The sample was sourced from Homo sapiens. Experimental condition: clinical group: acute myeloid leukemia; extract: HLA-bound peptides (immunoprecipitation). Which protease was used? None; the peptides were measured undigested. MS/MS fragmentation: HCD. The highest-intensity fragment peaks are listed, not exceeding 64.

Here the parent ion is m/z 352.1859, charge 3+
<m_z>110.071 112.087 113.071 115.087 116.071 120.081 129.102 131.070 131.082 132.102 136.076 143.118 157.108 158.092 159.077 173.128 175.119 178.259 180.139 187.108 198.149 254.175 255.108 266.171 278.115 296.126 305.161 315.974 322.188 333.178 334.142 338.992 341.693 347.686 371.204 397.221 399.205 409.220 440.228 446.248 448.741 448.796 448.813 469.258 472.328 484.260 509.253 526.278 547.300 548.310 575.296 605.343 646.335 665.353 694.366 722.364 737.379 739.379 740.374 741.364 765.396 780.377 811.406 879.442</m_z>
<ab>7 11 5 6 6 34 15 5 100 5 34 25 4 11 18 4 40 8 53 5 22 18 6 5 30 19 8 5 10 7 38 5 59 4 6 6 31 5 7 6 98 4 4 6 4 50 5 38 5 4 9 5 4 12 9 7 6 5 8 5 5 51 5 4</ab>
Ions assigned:
y1: 175.119
y2: 322.188
y3: 469.258
y4: 526.278
y5²⁺: 341.693
y6²⁺: 399.205
y7²⁺: 448.741
y8²⁺: 484.260
b2: 159.077
y1-H2O: 157.108
y1-NH3: 158.092
y2-NH3: 305.161
y4-NH3: 509.253
y5-NH3: 665.353
y5-NH3²⁺: 333.178
y6-NH3: 780.377
y7-NH3: 879.442
y7-NH3²⁺: 440.228
a2: 131.082
internal-VDR: 371.204
R-NH3 immonium: 112.087
F immonium: 120.081
Top hit: SAVDRGFFR
Confidence in the match: 0.99
PTMs: none | Chemical formula: C47H71N15O13 | Matched intensity: 58% | Cleavages seen: 8 of 8 | Protein match: DNA-directed RNA polymerase II subunit RPB2 (POLR2B, P30876) | Position in protein: 799-807 | Taxon: Homo sapiens | Precursor neutral mass: 1053.536 Da